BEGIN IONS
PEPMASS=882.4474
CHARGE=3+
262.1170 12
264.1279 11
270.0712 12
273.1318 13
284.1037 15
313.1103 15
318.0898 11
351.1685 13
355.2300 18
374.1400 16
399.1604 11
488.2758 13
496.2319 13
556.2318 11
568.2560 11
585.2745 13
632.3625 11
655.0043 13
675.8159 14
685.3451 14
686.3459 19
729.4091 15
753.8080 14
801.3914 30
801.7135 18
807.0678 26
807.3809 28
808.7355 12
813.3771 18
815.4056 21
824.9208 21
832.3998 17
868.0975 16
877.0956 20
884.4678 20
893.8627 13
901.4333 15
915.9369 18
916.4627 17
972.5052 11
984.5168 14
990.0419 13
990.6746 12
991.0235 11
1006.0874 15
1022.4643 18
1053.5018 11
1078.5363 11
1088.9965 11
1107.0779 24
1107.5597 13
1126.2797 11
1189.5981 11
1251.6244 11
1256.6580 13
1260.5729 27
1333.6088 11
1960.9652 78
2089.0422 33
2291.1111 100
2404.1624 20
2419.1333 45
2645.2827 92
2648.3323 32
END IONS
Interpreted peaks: {"355.2300": "b(3)", "685.3451": "b(7)", "815.4056": "y(7)", "984.5168": "b(19) 2+", "1960.9652": "y(18)", "2089.0422": "y(20)", "2291.1111": "y(22)", "2419.1333": "y(23)"}
Possible peptides:
  LLQDSGAPDGTLNIIHGQHDAVNFI [20%]
  TDTDAELDLVSRLSREHGAFDAVK [5%]
Observed mass: 2644.320 Da

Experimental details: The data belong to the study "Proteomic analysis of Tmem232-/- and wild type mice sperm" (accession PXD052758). Origin (species): Mus musculus. Conditions of this sample: material: sperm from caudal epididymis; time: 8 weeks old; multiplexed genotypes: Tmem232 knockout and wild type. Enzymatic digestion was performed using trypsin. The instrument was timsTOF Pro. Where isotope peaks gave a fragment's charge, it was converted to its singly charged m/z.